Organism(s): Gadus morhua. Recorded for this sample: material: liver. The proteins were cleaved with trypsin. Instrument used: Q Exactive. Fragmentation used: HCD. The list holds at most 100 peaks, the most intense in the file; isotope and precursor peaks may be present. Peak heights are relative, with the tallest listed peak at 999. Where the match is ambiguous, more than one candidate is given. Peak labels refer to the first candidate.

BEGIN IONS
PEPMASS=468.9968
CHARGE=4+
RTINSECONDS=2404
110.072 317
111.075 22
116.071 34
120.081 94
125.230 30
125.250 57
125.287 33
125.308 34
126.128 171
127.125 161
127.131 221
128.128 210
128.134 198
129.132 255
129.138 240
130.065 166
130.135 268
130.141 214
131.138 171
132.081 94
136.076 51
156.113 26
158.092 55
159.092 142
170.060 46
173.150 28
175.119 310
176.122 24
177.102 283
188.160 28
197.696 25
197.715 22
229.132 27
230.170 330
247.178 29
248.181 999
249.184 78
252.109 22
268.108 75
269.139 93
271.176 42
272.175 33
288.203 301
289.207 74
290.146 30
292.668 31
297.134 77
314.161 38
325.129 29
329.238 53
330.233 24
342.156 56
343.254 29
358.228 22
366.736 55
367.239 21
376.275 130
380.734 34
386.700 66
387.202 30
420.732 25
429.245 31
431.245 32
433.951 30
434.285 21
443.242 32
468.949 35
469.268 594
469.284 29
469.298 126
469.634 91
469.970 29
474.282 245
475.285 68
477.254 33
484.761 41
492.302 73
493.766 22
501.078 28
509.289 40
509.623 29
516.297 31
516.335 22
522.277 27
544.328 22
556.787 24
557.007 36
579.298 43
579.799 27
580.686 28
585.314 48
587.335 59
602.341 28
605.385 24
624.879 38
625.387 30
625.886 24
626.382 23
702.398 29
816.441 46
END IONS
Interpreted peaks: 175.119 (y(1)), 288.203 (y(2)), 474.282 (y(3)), 602.341 (y(4)), 386.700 (b(4)^2+), 443.242 (b(5)^2+), 493.766 (b(6)^2+), 522.277 (b(7)^2+), 579.298 (b(8)^2+), 158.092 (y(1)-NH3), 271.176 (y(2)-NH3), 229.132 (y(3)-NH3^2+), 585.314 (y(4)-NH3), 484.761 (b(6)-H2O^2+), 110.072 (immonium H), 120.081 (immonium F), 159.092 (immonium W), 230.170 (intact tag), 126.128 (reporter ion), 127.125 (reporter ion), 127.131 (reporter ion), 128.128 (reporter ion), 128.134 (reporter ion), 129.132 (reporter ion), 129.138 (reporter ion), 130.135 (reporter ion), 130.141 (reporter ion), 131.138 (reporter ion), 111.075 (immonium H iso1), 176.122 (y(1) iso1), 289.207 (y(2) iso1), 387.202 (b(4)^2+ iso1), 475.285 (y(3) iso1), 579.799 (b(8)^2+ iso1)
Rank 1: (+229.16)-FH(+57.02)NSLTGNNQWIR
Confidence: fair, 70%
Not ruled out: -
Measured neutral mass: 1871.958 Da